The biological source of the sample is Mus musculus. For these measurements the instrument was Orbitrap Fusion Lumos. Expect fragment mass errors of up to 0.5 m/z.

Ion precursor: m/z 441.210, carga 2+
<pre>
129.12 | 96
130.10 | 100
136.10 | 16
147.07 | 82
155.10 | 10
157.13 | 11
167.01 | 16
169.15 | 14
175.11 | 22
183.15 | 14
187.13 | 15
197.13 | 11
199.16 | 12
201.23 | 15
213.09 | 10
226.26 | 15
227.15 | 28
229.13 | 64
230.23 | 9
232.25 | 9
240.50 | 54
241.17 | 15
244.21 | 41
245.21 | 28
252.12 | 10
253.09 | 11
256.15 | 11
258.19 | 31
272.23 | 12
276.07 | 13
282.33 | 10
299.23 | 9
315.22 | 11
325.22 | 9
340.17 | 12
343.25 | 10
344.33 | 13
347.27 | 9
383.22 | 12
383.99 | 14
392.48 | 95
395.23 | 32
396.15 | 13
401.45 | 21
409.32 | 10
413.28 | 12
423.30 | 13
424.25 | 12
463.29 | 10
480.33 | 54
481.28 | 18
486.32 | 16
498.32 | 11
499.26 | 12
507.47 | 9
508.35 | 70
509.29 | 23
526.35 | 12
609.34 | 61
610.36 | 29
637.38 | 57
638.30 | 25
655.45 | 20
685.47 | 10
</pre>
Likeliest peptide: KEAAPAS(+79.97)K
Confidence: 0.65
Alternatives: other, 0.35
Peak labels:
<pre>
129.12 | 96 <y1-H2O+>
130.10 | 100 <?>
136.10 | 16 <?>
147.07 | 82 <y1+>
155.10 | 10 <?>
157.13 | 11 <?>
167.01 | 16 <?>
169.15 | 14 <?>
175.11 | 22 <?>
183.15 | 14 <?>
187.13 | 15 <?>
197.13 | 11 <?>
199.16 | 12 <?>
201.23 | 15 <?>
213.09 | 10 <?>
226.26 | 15 <?>
227.15 | 28 <?>
229.13 | 64 <?>
230.23 | 9 <?>
232.25 | 9 <?>
240.50 | 54 <?>
241.17 | 15 <b2-NH3+>
244.21 | 41 <?>
245.21 | 28 <?>
252.12 | 10 <?>
253.09 | 11 <?>
256.15 | 11 <?>
258.19 | 31 <b2+>
272.23 | 12 <?>
276.07 | 13 <?>
282.33 | 10 <?>
299.23 | 9 <?>
315.22 | 11 <?>
325.22 | 9 <?>
340.17 | 12 <?>
343.25 | 10 <?>
344.33 | 13 <?>
347.27 | 9 <?>
383.22 | 12 <b4-NH3+>
383.99 | 14 <?>
392.48 | 95 <parent-H3PO4++>
395.23 | 32 <?>
396.15 | 13 <?>
401.45 | 21 <?>
409.32 | 10 <?>
413.28 | 12 <?>
423.30 | 13 <?>
424.25 | 12 <?>
463.29 | 10 <?>
480.33 | 54 <?>
481.28 | 18 <?>
486.32 | 16 <?>
498.32 | 11 <?>
499.26 | 12 <?>
507.47 | 9 <?>
508.35 | 70 <?>
509.29 | 23 <?>
526.35 | 12 <y6-H3PO4+>
609.34 | 61 <?>
610.36 | 29 <?>
637.38 | 57 <b7-H3PO4+>
638.30 | 25 <b7-H3PO4+ isotope>
655.45 | 20 <y7-H3PO4+>
685.47 | 10 <?>
</pre>